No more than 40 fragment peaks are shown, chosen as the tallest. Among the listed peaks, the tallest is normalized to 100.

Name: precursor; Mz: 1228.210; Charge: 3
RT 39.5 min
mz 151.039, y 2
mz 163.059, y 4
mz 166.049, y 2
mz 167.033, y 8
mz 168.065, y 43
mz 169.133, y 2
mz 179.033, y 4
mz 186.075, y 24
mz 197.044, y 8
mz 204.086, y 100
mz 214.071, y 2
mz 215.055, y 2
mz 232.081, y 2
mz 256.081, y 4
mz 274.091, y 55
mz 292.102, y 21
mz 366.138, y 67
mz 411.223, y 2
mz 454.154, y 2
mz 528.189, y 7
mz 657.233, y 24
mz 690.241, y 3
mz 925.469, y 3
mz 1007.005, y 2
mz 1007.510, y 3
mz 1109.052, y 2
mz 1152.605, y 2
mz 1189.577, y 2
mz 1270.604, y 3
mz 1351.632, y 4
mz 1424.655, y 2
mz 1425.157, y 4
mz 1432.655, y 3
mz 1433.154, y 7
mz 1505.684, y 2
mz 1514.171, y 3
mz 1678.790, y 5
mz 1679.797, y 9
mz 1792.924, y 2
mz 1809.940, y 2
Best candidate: LNDTTLQVLNTWYTK with an N-glycan of about 1873 Da, composition not settled - very likely
Neutral mass: 3681.608 Da
Identified fragments: 411.223 (y3+); 925.469 (y7+); 1152.605 (y9+); 1007.510 (y8-NH3+); 1679.797 (y14-NH3+); 168.065 (oxonium HexNAc-2H2O); 186.075 (oxonium HexNAc-H2O); 204.086 (oxonium HexNAc); 274.091 (oxonium NeuAc-H2O); 292.102 (oxonium NeuAc); 366.138 (oxonium HexHexNAc); 528.189 (oxonium Hex2HexNAc); 657.233 (oxonium HexHexNAcNeuAc); 1007.005 (Y1++); 1189.577 (Y3++); 1270.604 (Y4++); 1351.632 (Y5++); 1809.940 (Y0+)

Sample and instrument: The proteins underwent trypsin digestion. Fragmentation mode: HCD.